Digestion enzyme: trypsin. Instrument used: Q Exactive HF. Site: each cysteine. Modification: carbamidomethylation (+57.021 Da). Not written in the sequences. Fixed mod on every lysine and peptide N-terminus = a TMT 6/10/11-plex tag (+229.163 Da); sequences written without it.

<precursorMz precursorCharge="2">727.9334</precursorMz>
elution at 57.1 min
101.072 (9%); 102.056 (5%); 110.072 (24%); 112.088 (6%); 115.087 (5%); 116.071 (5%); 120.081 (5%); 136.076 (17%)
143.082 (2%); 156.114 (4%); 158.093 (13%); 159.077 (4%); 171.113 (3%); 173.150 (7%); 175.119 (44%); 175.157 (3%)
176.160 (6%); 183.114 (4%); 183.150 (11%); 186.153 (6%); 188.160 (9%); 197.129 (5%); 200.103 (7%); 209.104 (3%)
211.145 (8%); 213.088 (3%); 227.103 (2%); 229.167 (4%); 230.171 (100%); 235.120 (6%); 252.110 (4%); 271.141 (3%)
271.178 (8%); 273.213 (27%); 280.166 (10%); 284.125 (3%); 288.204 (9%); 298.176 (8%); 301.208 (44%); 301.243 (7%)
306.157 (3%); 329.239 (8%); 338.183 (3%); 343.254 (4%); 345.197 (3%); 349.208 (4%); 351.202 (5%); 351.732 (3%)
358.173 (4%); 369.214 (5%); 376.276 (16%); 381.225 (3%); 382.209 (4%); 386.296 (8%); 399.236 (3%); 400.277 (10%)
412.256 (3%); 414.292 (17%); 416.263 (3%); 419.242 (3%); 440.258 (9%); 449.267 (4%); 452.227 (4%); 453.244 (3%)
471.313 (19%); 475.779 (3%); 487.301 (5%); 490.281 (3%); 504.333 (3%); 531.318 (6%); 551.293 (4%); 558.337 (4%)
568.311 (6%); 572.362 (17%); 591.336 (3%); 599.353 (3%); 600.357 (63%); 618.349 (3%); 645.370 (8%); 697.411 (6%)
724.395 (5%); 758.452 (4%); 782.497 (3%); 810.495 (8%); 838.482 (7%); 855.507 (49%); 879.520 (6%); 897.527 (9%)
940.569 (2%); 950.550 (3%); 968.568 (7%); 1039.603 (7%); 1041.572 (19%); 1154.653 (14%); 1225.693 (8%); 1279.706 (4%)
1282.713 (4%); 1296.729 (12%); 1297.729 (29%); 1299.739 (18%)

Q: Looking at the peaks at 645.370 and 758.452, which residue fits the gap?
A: A residue mass of 113.084, that of leucine or isoleucine (L/I), matches the observed gap of 113.082.

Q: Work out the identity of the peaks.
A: 175.119 -> y1; 288.204 -> y2; 416.263 -> y3; 487.301 -> y4; 558.337 -> y5; 645.370 -> y6; 758.452 -> y7; 855.507 -> y8; 1041.572 -> y10; 1154.653 -> y11; 301.208 -> b1; 414.292 -> b2; 471.313 -> b3; 600.357 -> b4; 697.411 -> b5; 810.495 -> b6; 897.527 -> b7; 968.568 -> b8; 1039.603 -> b9; 158.093 -> y1-NH3; 271.178 -> y2-NH3; 399.236 -> y3-NH3; 838.482 -> y8-NH3; 879.520 -> b7-H2O; 950.550 -> b8-H2O; 273.213 -> a1; 386.296 -> a2; 572.362 -> a4; 782.497 -> a6; 940.569 -> a8; 115.087 -> internal AA-CO; 143.082 -> internal AA; 159.077 -> internal SA; 171.113 -> internal LG; 183.150 -> internal PL-CO; 200.103 -> internal AQ; 211.145 -> internal PL; 227.103 -> internal EP; 271.141 -> internal AAQ; 280.166 -> internal PLS-H2O; 284.125 -> internal GEP; 298.176 -> internal PLS; 358.173 -> internal SAAQ; 369.214 -> internal PLSA; 568.311 -> internal PLSAAQ; 101.072 -> imm Q; 102.056 -> imm E; 112.088 -> imm R-NH3; 230.171 -> intact tag

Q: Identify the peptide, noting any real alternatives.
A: ALGEPLSAAQLR, 99%

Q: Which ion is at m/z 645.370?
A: m/z 645.370 represents y6, namely the last 6 residues (SAAQLR), charge 1+.

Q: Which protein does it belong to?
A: Cholinephosphotransferase 1 (Chpt1, Q8C025), residues 16 to 27.